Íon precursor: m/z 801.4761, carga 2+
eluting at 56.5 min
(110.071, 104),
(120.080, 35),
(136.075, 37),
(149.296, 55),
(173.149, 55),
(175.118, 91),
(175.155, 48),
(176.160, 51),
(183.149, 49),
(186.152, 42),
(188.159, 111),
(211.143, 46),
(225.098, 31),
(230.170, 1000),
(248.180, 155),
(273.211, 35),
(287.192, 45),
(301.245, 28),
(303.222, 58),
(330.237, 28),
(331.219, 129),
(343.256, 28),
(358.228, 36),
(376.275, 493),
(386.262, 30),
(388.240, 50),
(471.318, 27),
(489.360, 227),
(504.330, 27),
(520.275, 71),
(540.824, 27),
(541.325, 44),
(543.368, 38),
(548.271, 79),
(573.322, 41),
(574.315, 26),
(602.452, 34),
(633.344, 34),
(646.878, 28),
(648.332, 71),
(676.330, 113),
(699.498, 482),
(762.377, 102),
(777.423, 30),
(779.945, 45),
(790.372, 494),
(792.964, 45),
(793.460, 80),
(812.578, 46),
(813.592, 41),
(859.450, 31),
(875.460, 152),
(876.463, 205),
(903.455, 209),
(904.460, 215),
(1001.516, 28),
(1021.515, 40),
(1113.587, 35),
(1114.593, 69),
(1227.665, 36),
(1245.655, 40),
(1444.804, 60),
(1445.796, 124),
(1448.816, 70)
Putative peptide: [TMT6plex]-TGC[Carbamidomethyl]QNIPIIK[TMT6plex], 99%
Formula: C65[13C]8H126N16[15N]2O19S | Organism: Mus musculus | Precursor neutral mass: 1600.938 Da
Fragment annotation: 230.170 whole tag | 303.222 a1 | 331.219 b1 | 376.275 y1 | 388.240 b2 | 489.360 y2 | 520.275 a3 | 548.271 b3 | 648.332 a4 | 676.330 b4 | 699.498 y4 | 762.377 a5 | 790.372 b5 | 792.964 precursor-NH3 2+ | 793.460 precursor-NH3 2+ iso1 | 812.578 y5 | 875.460 a6 | 903.455 b6 | 904.460 b6 iso1 | 1113.587 b8

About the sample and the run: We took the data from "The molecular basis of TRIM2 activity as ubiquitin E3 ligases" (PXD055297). The study's record names Homo sapiens and Mus musculus. Experimental condition: method: TMT isobaric labelling, high pH reversed-phase fractionation, nanoLC-MS/MS DDA; fraction: fraction 3. Digestion enzyme: trypsin. Note that fragmentation was by HCD.